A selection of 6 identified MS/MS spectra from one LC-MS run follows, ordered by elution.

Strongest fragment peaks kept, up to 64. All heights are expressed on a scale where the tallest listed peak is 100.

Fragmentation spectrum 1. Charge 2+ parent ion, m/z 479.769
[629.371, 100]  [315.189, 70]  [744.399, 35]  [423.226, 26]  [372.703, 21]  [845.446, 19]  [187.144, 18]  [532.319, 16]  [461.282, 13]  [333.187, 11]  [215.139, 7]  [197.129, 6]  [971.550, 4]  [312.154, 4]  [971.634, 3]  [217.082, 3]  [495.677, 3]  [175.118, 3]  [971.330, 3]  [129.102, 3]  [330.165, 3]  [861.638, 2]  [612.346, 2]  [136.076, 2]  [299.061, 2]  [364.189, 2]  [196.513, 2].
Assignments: y1 +R at 175.12 | y3 +GT at 333.19 | y4 +K at 461.28 | y5 +A at 532.32 | y6 +P at 629.37 | y6^2+ at 315.19 | y7 +D at 744.40 | y7^2+ at 372.70 | y8 +T at 845.45 | y8^2+ at 423.23 | b2 +IT at 215.14 | b3 +D at 330.17 | y6-NH3 at 612.35 | y7-NH3^2+ at 364.19 | b2-H2O at 197.13 | b3-H2O at 312.15 | a2 at 187.14 | internal TD at 217.08
Hits: {"ITDPAKGTR": 0.99}

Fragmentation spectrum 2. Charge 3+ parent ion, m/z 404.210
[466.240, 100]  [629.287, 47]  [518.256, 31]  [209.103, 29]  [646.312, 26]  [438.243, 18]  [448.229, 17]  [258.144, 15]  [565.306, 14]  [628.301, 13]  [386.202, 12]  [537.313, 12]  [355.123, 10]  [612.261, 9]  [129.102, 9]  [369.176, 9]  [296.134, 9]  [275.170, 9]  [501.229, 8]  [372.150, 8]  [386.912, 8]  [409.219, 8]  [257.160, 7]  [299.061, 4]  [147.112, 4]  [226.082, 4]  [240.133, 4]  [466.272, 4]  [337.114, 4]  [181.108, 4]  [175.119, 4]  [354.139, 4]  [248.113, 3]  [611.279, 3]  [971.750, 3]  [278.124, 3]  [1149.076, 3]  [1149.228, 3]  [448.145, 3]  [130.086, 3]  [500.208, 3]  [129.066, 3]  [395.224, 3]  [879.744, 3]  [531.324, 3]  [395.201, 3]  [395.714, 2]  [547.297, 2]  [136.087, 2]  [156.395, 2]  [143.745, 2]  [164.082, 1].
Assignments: y1 +K at 147.11 | y2 +Q at 275.17 | y4 +NE at 518.26 | y5 +Q at 646.31 | b2 +HA at 209.10 | b3 +S at 296.13 | b4 +L at 409.22 | b5 +G at 466.24 | b6 +V at 565.31 | y1-H2O at 129.10 | y1-NH3 at 130.09 | y2-H2O at 257.16 | y2-NH3 at 258.14 | y3-H2O at 386.20 | y4-NH3 at 501.23 | y5-H2O at 628.30 | y5-NH3 at 629.29 | b3-H2O at 278.12 | b5-H2O at 448.23 | b6-H2O at 547.30 | b8-H2O^2+ at 395.20 | a2 at 181.11 | a5 at 438.24 | a6 at 537.31 | internal QNE-H2O at 354.14 | internal QNE at 372.15 | internal QNEQ at 500.21
Hits: {"HASLGVQNEQK": 0.99}

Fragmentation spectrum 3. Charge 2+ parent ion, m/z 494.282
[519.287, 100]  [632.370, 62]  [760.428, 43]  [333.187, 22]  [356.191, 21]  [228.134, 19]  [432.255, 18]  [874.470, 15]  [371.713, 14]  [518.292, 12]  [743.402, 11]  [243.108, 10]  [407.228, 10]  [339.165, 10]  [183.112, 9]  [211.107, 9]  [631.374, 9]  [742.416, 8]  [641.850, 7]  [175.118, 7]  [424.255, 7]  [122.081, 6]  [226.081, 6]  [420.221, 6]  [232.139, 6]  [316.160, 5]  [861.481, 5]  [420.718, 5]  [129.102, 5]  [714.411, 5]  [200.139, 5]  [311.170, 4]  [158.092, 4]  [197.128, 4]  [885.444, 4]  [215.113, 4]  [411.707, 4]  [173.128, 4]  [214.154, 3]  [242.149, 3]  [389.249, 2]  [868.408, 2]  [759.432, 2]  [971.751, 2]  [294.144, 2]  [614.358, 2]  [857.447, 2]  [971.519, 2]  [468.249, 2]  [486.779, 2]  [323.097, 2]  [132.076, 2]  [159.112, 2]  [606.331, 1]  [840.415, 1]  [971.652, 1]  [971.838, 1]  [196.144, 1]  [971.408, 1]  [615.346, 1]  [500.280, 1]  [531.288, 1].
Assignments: y1 +R at 175.12 | y2 +G at 232.14 | y3 +T at 333.19 | y4 +V at 432.26 | y5 +S at 519.29 | y6 +L at 632.37 | y7 +Q at 760.43 | y8 +N at 874.47 | b2 +LN at 228.13 | b3 +Q at 356.19 | y1-NH3 at 158.09 | y2-NH3 at 215.11 | y3-NH3 at 316.16 | y6-H2O at 614.36 | y6-NH3 at 615.35 | y7-H2O at 742.42 | y7-NH3 at 743.40 | y7-H2O^2+ at 371.71 | y8-NH3 at 857.45 | b2-NH3 at 211.11 | b3-NH3 at 339.17 | a2 at 200.14 | internal QL-CO at 214.15 | internal QL at 242.15 | internal NQ at 243.11
Hits: {"LNQLSVTGR": 0.99}

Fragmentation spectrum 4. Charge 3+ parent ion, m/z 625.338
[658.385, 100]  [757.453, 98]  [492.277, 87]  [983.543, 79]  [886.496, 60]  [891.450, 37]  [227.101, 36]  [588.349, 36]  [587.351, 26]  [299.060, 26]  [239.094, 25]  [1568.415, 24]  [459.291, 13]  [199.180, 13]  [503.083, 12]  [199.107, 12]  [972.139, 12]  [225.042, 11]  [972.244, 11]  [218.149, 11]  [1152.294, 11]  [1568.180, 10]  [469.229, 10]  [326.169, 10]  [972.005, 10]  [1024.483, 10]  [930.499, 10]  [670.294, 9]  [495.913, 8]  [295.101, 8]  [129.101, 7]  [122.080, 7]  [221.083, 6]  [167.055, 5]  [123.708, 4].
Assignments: y2 +AK at 218.15 | y4 +QL at 459.29 | y5 +Q at 587.35 | y6 +A at 658.39 | y7 +V at 757.45 | y8 +E at 886.50 | y9 +P at 983.54 | y9^2+ at 492.28 | b5 at 588.35 | b8 +SSE at 891.45 | y1-H2O at 129.10 | internal EP-CO at 199.11 | internal EP at 227.10 | internal PEV at 326.17
Hits: {"FKQLASSEPEVAQQLAK": 0.99}

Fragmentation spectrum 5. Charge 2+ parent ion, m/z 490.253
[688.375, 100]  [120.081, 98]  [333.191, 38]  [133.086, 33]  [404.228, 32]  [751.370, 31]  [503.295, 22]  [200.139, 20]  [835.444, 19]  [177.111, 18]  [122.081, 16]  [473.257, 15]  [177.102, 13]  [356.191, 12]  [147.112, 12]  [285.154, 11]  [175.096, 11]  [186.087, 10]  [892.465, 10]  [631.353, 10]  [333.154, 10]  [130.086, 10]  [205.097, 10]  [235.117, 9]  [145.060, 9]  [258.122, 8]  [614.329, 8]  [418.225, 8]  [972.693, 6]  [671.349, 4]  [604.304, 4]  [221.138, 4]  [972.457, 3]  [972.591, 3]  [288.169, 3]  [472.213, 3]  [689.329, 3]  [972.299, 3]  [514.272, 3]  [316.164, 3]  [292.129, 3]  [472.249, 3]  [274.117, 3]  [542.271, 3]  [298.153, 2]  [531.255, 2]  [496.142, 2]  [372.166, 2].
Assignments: y1 +K at 147.11 | y2 +W at 333.19 | y3 +A at 404.23 | y4 +V at 503.30 | y5 +Q at 631.35 | y6 +G at 688.38 | y7 +F at 835.44 | y7^2+ at 418.23 | y8 +G at 892.47 | b2 +SG at 145.06 | b3 +F at 292.13 | y1-NH3 at 130.09 | y2-NH3 at 316.16 | y5-NH3 at 614.33 | y6-NH3 at 671.35 | b3-H2O at 274.12 | internal GF-CO at 177.10 | internal GQ at 186.09 | internal GF at 205.10 | internal AW at 258.12 | internal GQV at 285.15 | internal FGQ at 333.15 | internal GQVA at 356.19 | F immonium at 120.08
Hits: {"SGFGQVAWK": 0.99}

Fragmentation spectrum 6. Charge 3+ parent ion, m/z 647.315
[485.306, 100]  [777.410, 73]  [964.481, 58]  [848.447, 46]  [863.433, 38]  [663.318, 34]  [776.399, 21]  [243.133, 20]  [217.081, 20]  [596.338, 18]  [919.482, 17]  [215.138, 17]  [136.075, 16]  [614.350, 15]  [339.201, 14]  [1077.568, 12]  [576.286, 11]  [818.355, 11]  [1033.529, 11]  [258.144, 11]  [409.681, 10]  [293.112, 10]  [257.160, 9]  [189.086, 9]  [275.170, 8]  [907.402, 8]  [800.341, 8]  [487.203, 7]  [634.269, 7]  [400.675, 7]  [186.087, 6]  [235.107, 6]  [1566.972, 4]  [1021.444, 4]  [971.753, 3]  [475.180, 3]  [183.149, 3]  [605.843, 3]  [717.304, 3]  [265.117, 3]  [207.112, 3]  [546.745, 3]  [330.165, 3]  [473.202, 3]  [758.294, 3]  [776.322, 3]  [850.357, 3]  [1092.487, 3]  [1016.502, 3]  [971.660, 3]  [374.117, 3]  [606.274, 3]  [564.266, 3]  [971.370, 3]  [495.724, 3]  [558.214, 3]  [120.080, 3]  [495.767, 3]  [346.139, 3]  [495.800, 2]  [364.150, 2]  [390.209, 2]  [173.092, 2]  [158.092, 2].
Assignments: y2 +QK at 275.17 | y4 +PL at 485.31 | y5 +E at 614.35 | y6 +Y at 777.41 | y7 +A at 848.45 | y8 +A at 919.48 | y9 +N at 1033.53 | b2 +IE at 243.13 | b4 +ED at 487.20 | b5 +F at 634.27 | b8 +TTA at 907.40 | b9 +N at 1021.44 | b10 +A at 1092.49 | y2-H2O at 257.16 | y2-NH3 at 258.14 | y5-H2O at 596.34 | y9-NH3 at 1016.50 | b6-H2O at 717.30 | b7-H2O at 818.36 | a2 at 215.14 | a5 at 606.27 | internal AN-CO at 158.09 | internal TA at 173.09 | internal AN at 186.09 | internal AY-CO at 207.11 | internal AY at 235.11 | internal YE-CO at 265.12 | internal YE at 293.11 | internal PLQ at 339.20 | internal DFT-H2O at 346.14 | internal DFT at 364.15 | internal EED at 374.12 | F immonium at 120.08 | Y immonium at 136.08
Hits: {"IEEDFTTANAAYEPLQK": 0.99}

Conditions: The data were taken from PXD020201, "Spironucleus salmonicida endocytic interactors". Sample organism: Spironucleus salmonicida. Recorded for this sample: extract: native anti-HA co-immunoprecipitation eluate. The peptides result from digestion with trypsin. Mass spectrometer: Orbitrap Fusion Lumos.